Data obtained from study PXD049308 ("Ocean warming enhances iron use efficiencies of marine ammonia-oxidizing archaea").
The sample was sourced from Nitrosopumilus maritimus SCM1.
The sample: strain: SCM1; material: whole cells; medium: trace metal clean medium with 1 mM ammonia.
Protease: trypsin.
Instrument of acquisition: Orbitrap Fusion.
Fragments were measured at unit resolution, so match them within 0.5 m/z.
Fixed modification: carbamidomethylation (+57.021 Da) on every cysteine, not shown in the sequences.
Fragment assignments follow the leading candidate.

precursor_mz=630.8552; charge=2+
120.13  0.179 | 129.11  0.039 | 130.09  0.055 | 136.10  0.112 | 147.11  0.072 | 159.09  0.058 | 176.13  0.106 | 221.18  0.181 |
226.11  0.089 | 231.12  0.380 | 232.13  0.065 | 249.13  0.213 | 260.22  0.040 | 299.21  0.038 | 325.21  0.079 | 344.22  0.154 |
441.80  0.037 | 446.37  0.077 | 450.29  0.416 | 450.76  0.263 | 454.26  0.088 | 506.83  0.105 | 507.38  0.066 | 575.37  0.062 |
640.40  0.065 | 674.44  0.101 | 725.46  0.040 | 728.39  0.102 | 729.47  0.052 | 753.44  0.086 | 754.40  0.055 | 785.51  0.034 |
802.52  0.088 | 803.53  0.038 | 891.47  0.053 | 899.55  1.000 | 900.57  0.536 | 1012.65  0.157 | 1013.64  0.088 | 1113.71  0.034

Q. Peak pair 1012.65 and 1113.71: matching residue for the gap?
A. The gap is 101.06, which matches threonine (T), residue mass 101.05.

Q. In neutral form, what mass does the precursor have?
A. 1259.696 Da [(m/z − 1.00728) × 2].

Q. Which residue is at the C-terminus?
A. K, that is, lysine.

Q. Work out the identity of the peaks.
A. y1 147.11, y2 260.22, y3 446.37, y4 575.37, y5 674.44, y6 802.52, y7 899.55, y7²⁺ 450.29, y8 1012.65, y8²⁺ 506.83, y9 1113.71, b2 249.13, y1-H2O 129.11, y1-NH3 130.09, y6-NH3 785.51, b2-H2O 231.12, b3-H2O 344.22, a2 221.18, immonium W 159.09, y6 M+1 803.53, y7 M+1 900.57, y8 M+1 1013.64

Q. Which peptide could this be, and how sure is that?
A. FTLPQVEWLK
Confidence in the match: 0.99